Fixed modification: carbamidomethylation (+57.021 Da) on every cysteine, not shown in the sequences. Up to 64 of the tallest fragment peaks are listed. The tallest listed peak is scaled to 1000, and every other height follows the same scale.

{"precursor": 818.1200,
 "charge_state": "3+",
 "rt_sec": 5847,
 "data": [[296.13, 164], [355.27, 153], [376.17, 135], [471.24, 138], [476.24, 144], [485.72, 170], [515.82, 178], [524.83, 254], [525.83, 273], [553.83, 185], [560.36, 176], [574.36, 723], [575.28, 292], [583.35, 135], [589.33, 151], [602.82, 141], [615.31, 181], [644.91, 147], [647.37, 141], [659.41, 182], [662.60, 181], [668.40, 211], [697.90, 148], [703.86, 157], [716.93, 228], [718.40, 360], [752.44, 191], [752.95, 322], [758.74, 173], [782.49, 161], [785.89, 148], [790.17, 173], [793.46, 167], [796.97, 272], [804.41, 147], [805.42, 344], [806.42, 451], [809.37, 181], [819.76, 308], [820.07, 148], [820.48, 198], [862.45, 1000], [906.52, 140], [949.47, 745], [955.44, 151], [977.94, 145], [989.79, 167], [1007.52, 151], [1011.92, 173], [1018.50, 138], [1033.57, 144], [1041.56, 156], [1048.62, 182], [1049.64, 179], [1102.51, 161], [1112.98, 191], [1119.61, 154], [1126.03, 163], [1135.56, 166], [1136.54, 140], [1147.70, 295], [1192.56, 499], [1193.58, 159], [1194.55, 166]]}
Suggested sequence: IKLPLESPVAVIGDASGSMEVAIR (prob. 90%)
Mods: none; Chemical formula: C108H186N28O34S; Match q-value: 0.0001; Precursor neutral mass: 2451.338 Da
Interpreted peaks: 355.27 = b3+; 515.82 = b10-H2O++; 524.83 = b10++; 574.36 = b11++; 659.41 = b13++; 716.93 = b14++; 718.40 = y6+; 752.44 = b15++; 752.95 = b15++ isotope; 805.42 = y7+; 862.45 = y8+; 949.47 = y9+; 1135.56 = y11+; 1147.70 = b11+; 1192.56 = y12+

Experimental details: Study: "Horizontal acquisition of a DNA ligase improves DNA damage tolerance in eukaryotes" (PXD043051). Origin (species): Adineta vaga. Recorded for this sample: material: whole animal soluble protein extract. Peptides were generated by digestion with trypsin. The mass spectrometer used for acquisition was timsTOF Pro.